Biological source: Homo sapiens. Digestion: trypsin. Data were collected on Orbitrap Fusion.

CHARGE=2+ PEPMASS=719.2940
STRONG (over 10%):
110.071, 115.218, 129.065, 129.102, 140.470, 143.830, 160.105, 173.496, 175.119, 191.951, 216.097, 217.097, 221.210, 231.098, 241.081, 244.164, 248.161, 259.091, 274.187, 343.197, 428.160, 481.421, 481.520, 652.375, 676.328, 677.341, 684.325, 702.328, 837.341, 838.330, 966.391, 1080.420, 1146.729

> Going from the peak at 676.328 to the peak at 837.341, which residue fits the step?
It works out to 161.013, which fits cysteine (C) with carboxymethylation (residue mass 161.015).

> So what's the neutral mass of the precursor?
1436.573 Da, found by subtracting 1.00728 from the m/z and multiplying the difference by 2.

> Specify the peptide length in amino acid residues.
12 amino acid residues.

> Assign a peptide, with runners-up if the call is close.
EEVNEC[Carboxymethyl]GESIDR, probability 0.99

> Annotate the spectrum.
y1 = 175.119; a2 = 231.098; b2-H2O = 241.081; b2 = 259.091; y6 = 676.328; y7 = 837.341; y8 = 966.391; y9 = 1080.420

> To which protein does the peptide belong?
Pleckstrin homology domain-containing family A member 1 (PLEKHA1, Q9HB21), residues 158 to 169.